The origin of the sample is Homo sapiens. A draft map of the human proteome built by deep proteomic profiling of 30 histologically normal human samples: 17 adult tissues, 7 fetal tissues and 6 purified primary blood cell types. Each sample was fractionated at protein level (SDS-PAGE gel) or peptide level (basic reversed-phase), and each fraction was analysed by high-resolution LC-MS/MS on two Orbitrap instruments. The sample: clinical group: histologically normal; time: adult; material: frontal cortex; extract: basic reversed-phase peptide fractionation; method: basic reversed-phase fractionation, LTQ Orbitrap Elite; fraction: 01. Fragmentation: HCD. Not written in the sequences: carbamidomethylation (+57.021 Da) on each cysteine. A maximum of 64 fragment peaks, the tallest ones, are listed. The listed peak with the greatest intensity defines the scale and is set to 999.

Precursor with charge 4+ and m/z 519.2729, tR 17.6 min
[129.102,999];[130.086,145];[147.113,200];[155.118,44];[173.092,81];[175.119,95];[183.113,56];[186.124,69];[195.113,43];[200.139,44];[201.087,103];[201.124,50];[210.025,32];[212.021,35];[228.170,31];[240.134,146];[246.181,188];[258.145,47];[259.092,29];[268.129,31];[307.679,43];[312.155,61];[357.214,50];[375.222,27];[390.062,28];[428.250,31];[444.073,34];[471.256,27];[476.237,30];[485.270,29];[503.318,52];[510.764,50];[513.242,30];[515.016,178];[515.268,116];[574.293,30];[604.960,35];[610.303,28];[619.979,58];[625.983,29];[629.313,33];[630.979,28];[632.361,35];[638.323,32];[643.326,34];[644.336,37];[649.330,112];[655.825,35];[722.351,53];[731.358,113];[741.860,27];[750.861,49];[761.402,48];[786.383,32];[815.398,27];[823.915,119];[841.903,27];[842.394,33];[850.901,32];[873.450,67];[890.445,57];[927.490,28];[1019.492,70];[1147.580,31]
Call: KAEVGKGEQKEEEEKEVK
Posterior probability: 99%
PTMs: none | Calculated monoisotopic mass: 2073.0590 Da | Error: +1.7 ppm | Matched intensity: 80% | Protein match: Neurofilament medium polypeptide (NEFM, P07197) | Location: 693-710 | Species: Homo sapiens | Observed mass: 2073.062 Da
What each peak is: 129.102 = y1-H2O; 130.086 = y1-NH3; 147.113 = y1; 173.092 = int(AE-CO); 183.113 = b2-NH3; 186.124 = int(GK); 200.139 = b2; 201.087 = int(AE); 228.170 = y2-H2O; 240.134 = int(KE-H2O); 246.181 = y2; 258.145 = int(KE); 259.092 = int(EE); 307.679 = y5-H2O 2+; 312.155 = b3-NH3; 357.214 = y3-H2O; 375.222 = y3; 428.250 = b4; 485.270 = b5; 503.318 = y4; 515.016 = parent-NH3 4+; 515.268 = parent-NH3 4+ iso1; 574.293 = y9 2+; 610.303 = b16 3+; 629.313 = y10-H2O 2+; 632.361 = y5; 638.323 = y10 2+; 643.326 = b17 3+; 649.330 = y17 3+; 722.351 = y12-H2O 2+; 731.358 = y12 2+; 761.402 = y6; 786.383 = b14 2+; 815.398 = y14-NH3 2+; 823.915 = y14 2+; 873.450 = y15 2+; 890.445 = y7; 927.490 = b9; 1019.492 = y8; 1147.580 = y9